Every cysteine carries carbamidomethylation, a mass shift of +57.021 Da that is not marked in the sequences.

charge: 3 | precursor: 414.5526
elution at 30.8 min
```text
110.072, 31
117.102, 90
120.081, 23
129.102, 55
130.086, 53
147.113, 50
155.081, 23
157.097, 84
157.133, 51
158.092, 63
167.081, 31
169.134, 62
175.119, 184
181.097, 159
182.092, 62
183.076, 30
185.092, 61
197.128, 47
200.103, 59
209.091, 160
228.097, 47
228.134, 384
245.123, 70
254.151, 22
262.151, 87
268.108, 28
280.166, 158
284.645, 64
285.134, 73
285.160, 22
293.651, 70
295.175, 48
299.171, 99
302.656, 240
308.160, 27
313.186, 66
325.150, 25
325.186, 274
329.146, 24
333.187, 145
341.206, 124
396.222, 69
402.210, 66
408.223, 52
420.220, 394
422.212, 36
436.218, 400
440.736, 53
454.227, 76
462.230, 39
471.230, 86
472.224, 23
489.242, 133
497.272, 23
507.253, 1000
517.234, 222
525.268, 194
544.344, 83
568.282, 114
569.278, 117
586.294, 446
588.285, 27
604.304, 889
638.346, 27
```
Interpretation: EPVQALPSSASR (0.99)
Theoretical neutral mass: 1240.6412 Da; Explained intensity: 74%; Backbone bonds with an ion: 8 of 11; Observed mass: 1240.636 Da; Order not fixed by the main ion series: E1-Q4
Annotation: 157.097 is internal PS-CO, 158.092 is y1-NH3+, 167.081 is internal PS-H2O, 169.134 is internal PV-CO, 175.119 is y1+, 185.092 is internal PS, 197.128 is internal PV, 200.103 is internal QA, 209.091 is b2-H2O+, 228.134 is internal VQ, 245.123 is y2-NH3+, 262.151 is y2+, 293.651 is y6-H2O++, 299.171 is internal VQA, 302.656 is y6++, 308.160 is b3-H2O+, 313.186 is internal QAL, 325.186 is internal PVQ, 333.187 is y3+, 396.222 is internal PVQA, 402.210 is y4-H2O+, 420.220 is y4+, 436.218 is b4-H2O+, 454.227 is b4+, 489.242 is y5-H2O+, 497.272 is a5+, 507.253 is y5+, 525.268 is b5+, 586.294 is y6-H2O+, 604.304 is y6+, 638.346 is b6+

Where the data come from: The sample originates from Homo sapiens. enzyme=trypsin. Note that fragmentation was by HCD.